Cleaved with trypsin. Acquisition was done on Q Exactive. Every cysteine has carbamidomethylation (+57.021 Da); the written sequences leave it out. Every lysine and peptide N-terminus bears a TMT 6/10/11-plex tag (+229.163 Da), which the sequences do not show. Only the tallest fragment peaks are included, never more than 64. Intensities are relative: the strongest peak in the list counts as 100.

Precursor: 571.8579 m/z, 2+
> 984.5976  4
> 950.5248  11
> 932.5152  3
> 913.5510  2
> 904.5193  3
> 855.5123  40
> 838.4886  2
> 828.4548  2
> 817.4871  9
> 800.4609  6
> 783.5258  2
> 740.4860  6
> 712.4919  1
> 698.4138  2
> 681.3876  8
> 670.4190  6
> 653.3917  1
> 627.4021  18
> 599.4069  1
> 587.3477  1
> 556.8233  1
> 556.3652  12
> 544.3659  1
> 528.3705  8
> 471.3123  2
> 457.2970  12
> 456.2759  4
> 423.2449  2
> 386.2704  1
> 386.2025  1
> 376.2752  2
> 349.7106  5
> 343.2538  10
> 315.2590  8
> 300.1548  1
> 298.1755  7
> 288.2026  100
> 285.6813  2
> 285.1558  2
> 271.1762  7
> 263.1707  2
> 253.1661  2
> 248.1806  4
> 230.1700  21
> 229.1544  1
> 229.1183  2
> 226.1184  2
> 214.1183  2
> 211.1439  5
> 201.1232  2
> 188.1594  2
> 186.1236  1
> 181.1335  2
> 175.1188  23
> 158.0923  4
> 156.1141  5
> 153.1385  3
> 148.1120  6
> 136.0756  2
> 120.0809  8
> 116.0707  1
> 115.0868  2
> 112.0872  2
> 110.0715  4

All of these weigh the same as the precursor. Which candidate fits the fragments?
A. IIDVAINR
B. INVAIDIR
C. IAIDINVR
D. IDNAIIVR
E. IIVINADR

Selected: B, INVAIDIR. Looking at matched b and y ions, we get 3 for A, 10 for B, 3 for C, 3 for D and 3 for E.

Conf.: secure
Peak labels: 112.0872 -> imm. R-NH3 | 158.0923 -> y1-NH3 | 175.1188 -> y1 | 186.1236 -> int NV-CO | 201.1232 -> int ID-CO | 214.1183 -> int NV | 229.1183 -> int ID | 230.1700 -> intact tag | 271.1762 -> y2-NH3 | 285.1558 -> int NVA | 288.2026 -> y2 | 300.1548 -> int AID | 315.2590 -> a1 | 343.2538 -> b1 | 386.2025 -> y3-NH3 | 457.2970 -> b2 | 528.3705 -> a3 | 556.3652 -> b3 | 587.3477 -> y5 | 599.4069 -> a4 | 627.4021 -> b4 | 712.4919 -> a5 | 740.4860 -> b5 | 800.4609 -> y7 | 838.4886 -> b6-NH3 | 855.5123 -> b6